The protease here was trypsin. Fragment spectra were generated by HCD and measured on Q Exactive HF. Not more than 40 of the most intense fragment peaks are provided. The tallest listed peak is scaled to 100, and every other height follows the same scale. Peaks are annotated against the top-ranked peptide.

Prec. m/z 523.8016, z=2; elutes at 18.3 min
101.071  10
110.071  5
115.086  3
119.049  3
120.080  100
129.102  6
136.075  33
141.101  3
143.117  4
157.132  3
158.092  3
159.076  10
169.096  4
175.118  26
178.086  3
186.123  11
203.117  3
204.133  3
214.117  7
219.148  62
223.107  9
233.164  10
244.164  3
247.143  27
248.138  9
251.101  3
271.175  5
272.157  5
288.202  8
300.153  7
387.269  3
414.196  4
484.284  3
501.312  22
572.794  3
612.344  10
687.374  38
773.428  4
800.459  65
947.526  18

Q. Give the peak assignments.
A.
| m/z | ion |
|---|---|
| 175.118 | y1 |
| 288.202 | y2 |
| 387.269 | y3 |
| 501.312 | y4 |
| 687.374 | y5 |
| 800.459 | y6 |
| 947.526 | y7 |
| 247.143 | b2 |
| 158.092 | y1-NH3 |
| 271.175 | y2-NH3 |
| 484.284 | y4-NH3 |
| 219.148 | a2 |
| 186.123 | internal NV-CO |
| 214.117 | internal NV |
| 272.157 | internal LE(cam)-CO |
| 300.153 | internal LE(cam) |
| 414.196 | internal LE(cam)N |
| 120.080 | F immonium |

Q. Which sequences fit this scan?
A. VFLE(cam)NVIR
Chance of being right: 0.90

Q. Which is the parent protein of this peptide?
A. Histone H4 (H4C1, P62805), residues 61 to 68.